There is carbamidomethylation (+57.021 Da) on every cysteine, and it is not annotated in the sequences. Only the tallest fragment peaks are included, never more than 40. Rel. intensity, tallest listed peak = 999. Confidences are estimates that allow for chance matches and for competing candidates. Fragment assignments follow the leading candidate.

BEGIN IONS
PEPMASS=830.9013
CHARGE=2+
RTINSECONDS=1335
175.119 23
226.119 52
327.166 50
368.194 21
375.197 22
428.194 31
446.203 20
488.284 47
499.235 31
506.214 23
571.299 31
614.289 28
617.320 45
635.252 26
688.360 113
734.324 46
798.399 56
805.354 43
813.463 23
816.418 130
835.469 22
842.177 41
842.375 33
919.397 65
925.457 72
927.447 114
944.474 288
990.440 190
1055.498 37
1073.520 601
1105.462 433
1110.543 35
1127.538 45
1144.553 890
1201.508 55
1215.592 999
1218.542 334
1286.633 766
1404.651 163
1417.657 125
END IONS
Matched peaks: 175.119 is y(1) +R, 375.197 is y(3) +AE, 488.284 is y(4) +L, 617.320 is y(5) +E, 688.360 is y(6) +A, 816.418 is y(7) +Q, 944.474 is y(8) +Q, 1073.520 is y(9) +E, 1144.553 is y(10) +A, 1215.592 is y(11) +A, 1286.633 is y(12) +A, 1417.657 is y(13) +M, 446.203 is b(5), 798.399 is y(7)-H2O, 927.447 is y(8)-NH3, 1055.498 is y(9)-H2O, 1127.538 is y(10)-NH3, 226.119 is b(3)-H2O, 428.194 is b(5)-H2O, 499.235 is b(6)-H2O
Peptide: ATAMAAAEQQAELAER
Confidence in the match: 99%
Mass error: -0.4 ppm; Intensity explained: 72%; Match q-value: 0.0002; Source protein: Mitochondrial outer membrane transport complex Sam37/metaxin N-terminal domain-containing protein (PPAR00522_LOCUS10786, A0A7S0YDQ1); Residues: 423-438; Neutral mass: 1659.788 Da

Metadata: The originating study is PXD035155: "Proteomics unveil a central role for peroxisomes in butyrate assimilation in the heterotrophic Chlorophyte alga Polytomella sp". Source organism: Polytomella sp. SAG 198.80. The sample: strain: SAG 198.80; material: cells; medium: HBP medium with butyrate (1 gC/L); time: exponential growth phase. The proteins were cleaved with trypsin. The spectra were recorded on Q Exactive HF.